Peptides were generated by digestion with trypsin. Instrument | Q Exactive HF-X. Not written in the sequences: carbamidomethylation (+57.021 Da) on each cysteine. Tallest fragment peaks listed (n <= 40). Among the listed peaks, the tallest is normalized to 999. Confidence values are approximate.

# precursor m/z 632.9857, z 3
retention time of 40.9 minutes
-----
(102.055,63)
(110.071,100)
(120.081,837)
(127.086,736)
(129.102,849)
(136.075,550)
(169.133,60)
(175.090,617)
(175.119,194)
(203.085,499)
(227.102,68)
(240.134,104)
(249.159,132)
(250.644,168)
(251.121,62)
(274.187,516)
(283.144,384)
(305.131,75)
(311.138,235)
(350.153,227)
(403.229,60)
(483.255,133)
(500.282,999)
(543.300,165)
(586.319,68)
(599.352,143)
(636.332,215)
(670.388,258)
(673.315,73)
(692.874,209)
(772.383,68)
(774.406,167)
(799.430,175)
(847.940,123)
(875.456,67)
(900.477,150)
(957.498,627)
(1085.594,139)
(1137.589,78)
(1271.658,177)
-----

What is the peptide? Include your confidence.
AMFYIGEKGTEAVPEVR [0.99]

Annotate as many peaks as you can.
y1 (175.119), y2 (274.187), y3 (403.229), y4 (500.282), y4++ (250.644), y5 (599.352), y6 (670.388), y7 (799.430), y8 (900.477), y9 (957.498), y10 (1085.594), y10++ (543.300), y12 (1271.658), y12++ (636.332), y13++ (692.874), y14++ (774.406), y15++ (847.940), b2 (203.085), b3 (350.153), y4-NH3 (483.255), a2 (175.090), int(PE) (227.102), int(FY-CO) (283.144), int(FY) (311.138), imm E (102.055), imm F (120.081), imm Y (136.075)

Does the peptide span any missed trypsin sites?
1, on the C-terminal side of K8.

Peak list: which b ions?
b2 and b3.

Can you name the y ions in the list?
y1, y2, y3, y4, y5, y6, y7, y8, y9, y10, y12, y13, y14 and y15.